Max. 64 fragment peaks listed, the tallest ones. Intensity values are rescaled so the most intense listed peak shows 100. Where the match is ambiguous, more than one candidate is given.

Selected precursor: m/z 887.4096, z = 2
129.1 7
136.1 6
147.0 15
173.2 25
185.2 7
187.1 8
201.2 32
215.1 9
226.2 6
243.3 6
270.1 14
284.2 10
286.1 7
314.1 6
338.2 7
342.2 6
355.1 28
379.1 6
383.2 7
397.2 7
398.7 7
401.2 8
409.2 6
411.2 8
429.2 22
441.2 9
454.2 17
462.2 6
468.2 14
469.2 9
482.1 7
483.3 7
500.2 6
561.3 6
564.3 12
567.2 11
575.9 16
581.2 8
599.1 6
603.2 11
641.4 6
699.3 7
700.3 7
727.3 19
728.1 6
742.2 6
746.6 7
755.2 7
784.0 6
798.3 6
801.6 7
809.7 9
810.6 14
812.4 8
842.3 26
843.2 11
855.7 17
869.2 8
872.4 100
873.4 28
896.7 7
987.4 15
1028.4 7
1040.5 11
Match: SLLDVAM(ox)WDYSSNTR
Estimated probability: 0.98
Other contenders: none
Modified residues: oxidation on M7 | Elemental formula: C76H116N20O27S | Monoisotopic mass: 1772.8039 Da | Precursor error: +0.4 ppm | Intensity explained: 25% | Bond coverage: 7 of 14 | Taxon: Mus musculus | Precursor neutral mass: 1772.805 Da | Residues the ladder does not order: S1-L2, V5-M7, S11-R15
Peak assignments: 564.3 y5, 727.3 y6, 842.3 y7, 1028.4 y8, 201.2 b2, 314.1 b3, 429.2 b4, 411.2 b4-H2O, 581.2 b6-H2O, 173.2 a2, 401.2 a4, 136.1 imm. Y, 843.2 y7 iso1

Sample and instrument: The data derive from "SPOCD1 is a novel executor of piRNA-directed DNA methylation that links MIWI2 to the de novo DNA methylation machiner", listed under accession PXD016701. organism=Mus musculus. Experimental condition: material: foetal testis; time: embryonic day 16.5; genotype: Spocd1 HA-tagged (Spocd1HA/+); treatment: benzonase; extract: anti-HA immunoprecipitation. enzyme=trypsin. Tandem mass spectra were obtained on Orbitrap Fusion Lumos by means of HCD fragmentation. Fragment tolerance: 0.5 m/z.